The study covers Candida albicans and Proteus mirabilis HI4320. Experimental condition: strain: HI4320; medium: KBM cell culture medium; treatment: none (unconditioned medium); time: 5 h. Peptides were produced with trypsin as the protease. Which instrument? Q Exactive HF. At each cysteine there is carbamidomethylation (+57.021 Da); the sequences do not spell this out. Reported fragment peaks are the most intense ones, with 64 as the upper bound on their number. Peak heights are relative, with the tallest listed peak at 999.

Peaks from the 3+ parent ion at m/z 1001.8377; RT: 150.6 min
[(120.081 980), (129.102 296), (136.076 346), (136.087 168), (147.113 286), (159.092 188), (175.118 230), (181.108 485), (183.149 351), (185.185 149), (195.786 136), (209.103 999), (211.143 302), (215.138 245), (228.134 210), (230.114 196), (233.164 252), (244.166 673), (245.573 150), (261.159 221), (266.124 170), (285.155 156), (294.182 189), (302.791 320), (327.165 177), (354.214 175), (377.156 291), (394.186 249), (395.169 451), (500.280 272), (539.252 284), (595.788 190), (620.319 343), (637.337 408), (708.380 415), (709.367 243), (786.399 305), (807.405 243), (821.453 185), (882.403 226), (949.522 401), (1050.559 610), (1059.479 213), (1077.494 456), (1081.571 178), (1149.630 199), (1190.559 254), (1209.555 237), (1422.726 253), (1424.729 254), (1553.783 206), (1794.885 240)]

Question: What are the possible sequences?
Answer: EQHPETQLNIFLMSDAVTGALAHQQPK
Conf.: 0.99
Lower-ranked matches: n/a

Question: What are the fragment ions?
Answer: 120.081 F immonium; 129.102 y1-H2O; 147.113 y1; 181.108 int(AH-CO); 209.103 int(AH); 228.134 int(LN); 230.114 a2; 233.164 int(IF-CO); 244.166 y2; 261.159 int(IF); 266.124 int(QH); 354.214 y3-H2O; 377.156 b3-H2O; 395.169 b3; 500.280 y4; 539.252 b9^2; 595.788 b10^2; 620.319 y5-NH3; 637.337 y5; 708.380 y6; 821.453 y7; 949.522 y9; 1050.559 y10; 1059.479 b9-H2O; 1077.494 b9; 1149.630 y11; 1190.559 b10; 1422.726 y14; 1553.783 y15

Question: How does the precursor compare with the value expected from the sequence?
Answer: theoretical_mz=1001.8379; error=-0.2 ppm.

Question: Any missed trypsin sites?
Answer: Zero.

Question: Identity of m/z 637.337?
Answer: The peak at m/z 637.337 is the ion y5, which here means the last 5 residues (HQQPK), charge 1+.

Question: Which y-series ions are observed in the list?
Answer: y1, y2, y4, y5, y6, y7, y9, y10, y11, y14 and y15.